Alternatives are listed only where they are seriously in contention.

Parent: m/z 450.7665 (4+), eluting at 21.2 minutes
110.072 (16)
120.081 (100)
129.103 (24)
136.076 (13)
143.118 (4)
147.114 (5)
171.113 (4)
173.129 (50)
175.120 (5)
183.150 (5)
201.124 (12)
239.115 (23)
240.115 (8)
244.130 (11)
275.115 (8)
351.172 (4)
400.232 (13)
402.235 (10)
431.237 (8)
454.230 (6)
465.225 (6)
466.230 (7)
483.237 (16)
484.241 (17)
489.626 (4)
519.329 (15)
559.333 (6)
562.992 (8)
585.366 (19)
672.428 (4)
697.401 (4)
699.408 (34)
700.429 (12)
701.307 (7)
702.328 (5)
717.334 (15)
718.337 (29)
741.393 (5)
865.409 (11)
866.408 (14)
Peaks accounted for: imm Y (136.08), a2 (143.12), b2 (171.11), y1 (175.12), y4 (431.24), y13(3+) (489.63), y5 (559.33), y15(3+) (562.99)
Peptide matches:
1. LGYLEKEPVVLKAGQR (0.90)
PTMs: none
Formula: C82H138N22O23
Theoretical neutral mass: 1799.0305 Da
Precursor error: +3.5 ppm
Bond coverage: 6 of 15
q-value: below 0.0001
Order taken from the database: L4-L11, A13-Q15

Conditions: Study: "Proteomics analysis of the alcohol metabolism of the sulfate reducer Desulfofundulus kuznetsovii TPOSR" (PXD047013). Source species: Desulfofundulus sp. TPOSR. Digestion of the proteins employed trypsin. Tandem mass spectra were obtained on Orbitrap Exploris 480 by means of HCD fragmentation.